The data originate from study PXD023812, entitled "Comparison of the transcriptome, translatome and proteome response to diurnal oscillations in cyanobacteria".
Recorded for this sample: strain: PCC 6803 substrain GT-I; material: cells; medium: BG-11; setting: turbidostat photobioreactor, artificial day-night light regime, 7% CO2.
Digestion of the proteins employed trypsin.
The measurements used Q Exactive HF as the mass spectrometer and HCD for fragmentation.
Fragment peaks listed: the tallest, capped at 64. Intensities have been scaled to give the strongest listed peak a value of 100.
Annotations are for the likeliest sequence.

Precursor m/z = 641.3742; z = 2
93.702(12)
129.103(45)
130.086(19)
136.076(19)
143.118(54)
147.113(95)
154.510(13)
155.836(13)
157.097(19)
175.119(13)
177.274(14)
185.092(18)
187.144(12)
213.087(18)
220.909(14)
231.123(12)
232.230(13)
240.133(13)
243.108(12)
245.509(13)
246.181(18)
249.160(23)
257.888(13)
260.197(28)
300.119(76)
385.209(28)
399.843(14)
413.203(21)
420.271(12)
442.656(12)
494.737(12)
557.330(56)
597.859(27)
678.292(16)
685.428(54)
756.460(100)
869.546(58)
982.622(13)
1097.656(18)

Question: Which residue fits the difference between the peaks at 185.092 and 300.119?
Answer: The gap equals 115.027 and corresponds to aspartate (D), which has a residue mass of 115.027.

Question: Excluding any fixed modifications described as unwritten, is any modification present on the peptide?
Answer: None to report.

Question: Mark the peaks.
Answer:
ion	m/z
y1	147.113
y2	260.197
y5	557.330
y6	685.428
y7	756.460
y8	869.546
y9	982.622
y10	1097.656
y11++	597.859
b2	185.092
b3	300.119
b4	413.203
y1-H2O	129.103
y1-NH3	130.086
a2	157.097
a4	385.209
internal PD	213.087

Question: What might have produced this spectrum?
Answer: SPDLLAKPAEIK
Estimated probability: 99%
Close rivals: -

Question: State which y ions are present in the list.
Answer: y1, y2, y5, y6, y7, y8, y9, y10 and y11.

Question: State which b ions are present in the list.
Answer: b2, b3 and b4.

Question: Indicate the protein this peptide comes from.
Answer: Uncharacterized protein sll1783 (sll1783, P73602), residues 126 to 137.